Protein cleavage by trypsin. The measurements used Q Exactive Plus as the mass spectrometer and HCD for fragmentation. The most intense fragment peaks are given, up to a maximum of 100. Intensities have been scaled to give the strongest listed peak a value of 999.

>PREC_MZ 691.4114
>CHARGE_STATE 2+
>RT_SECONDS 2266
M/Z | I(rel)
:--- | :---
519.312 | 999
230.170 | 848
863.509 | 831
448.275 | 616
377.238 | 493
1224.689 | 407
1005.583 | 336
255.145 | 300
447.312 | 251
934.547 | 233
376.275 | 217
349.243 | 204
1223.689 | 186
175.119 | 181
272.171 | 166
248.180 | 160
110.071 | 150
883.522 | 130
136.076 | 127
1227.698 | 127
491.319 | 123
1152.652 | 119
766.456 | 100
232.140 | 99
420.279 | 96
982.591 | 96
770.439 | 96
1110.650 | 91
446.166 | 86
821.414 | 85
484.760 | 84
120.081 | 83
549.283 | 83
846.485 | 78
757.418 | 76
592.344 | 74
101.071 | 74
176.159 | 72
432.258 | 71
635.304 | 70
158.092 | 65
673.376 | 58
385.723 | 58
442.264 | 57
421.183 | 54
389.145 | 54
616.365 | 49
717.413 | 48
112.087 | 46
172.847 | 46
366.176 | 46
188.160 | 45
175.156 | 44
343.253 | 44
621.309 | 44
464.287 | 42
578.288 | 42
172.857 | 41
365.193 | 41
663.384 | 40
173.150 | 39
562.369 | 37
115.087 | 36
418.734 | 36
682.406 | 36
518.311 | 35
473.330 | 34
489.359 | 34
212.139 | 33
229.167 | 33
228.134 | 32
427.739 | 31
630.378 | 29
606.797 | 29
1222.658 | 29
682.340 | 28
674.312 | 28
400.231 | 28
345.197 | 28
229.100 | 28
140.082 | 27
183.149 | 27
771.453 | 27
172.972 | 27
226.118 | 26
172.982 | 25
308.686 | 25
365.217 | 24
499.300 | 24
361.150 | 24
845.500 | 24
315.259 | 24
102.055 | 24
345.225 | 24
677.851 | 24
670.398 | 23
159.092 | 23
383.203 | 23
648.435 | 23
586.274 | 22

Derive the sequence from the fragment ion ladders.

The precursor sits at m/z 691.4114 with charge 2+, so the neutral mass is 1380.808 Da.

The y ladder begins at 19.018 (water plus a proton) and is read from the C-terminus:
y1 175.119: +156.101 = R
y2 272.171: +97.052 = P
y3 400.231: +128.060 = Q
y4 499.300: +99.069 = V
y? 766.456: +267.156 = an open gap
y? 863.509: +97.053 = P
y? 934.547: +71.038 = A
y? 1005.583: +71.036 = A
Beyond the last y ion, up to the whole peptide (MH+): 376.23 = F with the terminal +229.16

b-ion ladder, read starting at the N-terminus, from a single proton (1.007):
b1 377.238: +376.231 = F with the terminal +229.16
b2 448.275: +71.037 = A
b3 519.312: +71.037 = A
b4 616.365: +97.053 = P
b6 770.439: +154.074 = a gap that fits G + P (order open)
b7 883.522: +113.083 = L/I
b8 982.591: +99.069 = V
b9 1110.650: +128.059 = Q
From the final b ion to the full peptide (MH+, water subtracted): 253.15 = a gap that fits P + R (order open)

Combined: [TMT6plex]-FAAP[154.074 Da]LVQPR. These steps give only the mass of each gap. L is written for L/I.

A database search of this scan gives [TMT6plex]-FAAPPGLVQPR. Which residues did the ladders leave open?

The gap of 154.074 is PG, calculated 154.074.
Its calculated mass is 1380.808 Da, and the precursor gives 1380.808.

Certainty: very high
Labelled peaks:
y1	175.119
y2	272.171
y3	400.231
y4	499.300
y7	766.456
y8	863.509
y8^2	432.258
y9	934.547
y10	1005.583
b1	377.238
b2	448.275
b3	519.312
b4	616.365
b6	770.439
b7	883.522
b8	982.591
b9	1110.650
y1-NH3	158.092
y2-NH3	255.145
y3-NH3	383.203
y8-NH3	846.485
a1	349.243
a2	420.279
a3	491.319
parent-H2O^2	682.406
internal QP	226.118
internal VQ	228.134
internal PPGL	365.217
internal PPGLV	464.287
internal PPGLVQ	592.344
imm. Q	101.071
imm. R-NH3	112.087
imm. F	120.081
whole tag	230.170